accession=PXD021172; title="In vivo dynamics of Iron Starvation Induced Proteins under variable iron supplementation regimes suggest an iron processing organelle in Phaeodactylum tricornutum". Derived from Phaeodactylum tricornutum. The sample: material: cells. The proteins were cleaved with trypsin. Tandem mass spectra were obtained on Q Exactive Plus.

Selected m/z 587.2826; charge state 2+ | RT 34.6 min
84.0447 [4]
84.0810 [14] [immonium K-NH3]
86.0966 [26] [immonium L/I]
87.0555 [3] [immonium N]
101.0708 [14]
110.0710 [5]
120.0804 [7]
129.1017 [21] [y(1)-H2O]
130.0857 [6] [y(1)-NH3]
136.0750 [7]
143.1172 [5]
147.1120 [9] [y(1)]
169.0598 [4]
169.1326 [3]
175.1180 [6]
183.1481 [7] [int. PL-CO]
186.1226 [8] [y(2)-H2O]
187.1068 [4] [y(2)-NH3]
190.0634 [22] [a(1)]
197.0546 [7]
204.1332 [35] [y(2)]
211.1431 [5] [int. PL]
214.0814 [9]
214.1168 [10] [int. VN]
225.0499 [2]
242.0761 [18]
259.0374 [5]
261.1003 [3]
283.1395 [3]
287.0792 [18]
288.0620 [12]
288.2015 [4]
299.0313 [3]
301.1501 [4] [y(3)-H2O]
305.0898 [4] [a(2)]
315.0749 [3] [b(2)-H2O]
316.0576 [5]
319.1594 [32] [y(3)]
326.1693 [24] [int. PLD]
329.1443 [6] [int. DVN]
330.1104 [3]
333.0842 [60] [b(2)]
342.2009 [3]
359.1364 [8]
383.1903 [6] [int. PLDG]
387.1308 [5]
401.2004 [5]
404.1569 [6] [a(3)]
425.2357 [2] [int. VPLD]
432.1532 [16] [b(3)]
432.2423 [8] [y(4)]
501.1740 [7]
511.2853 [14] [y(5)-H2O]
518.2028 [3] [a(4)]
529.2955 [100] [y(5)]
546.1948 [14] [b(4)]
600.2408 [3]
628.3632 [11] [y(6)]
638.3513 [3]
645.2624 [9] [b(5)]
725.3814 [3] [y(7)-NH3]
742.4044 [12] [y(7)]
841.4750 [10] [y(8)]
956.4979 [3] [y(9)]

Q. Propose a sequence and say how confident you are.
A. [Carbamidomethyl]-C[Carbamidomethyl]DVNVPLDGK [90%]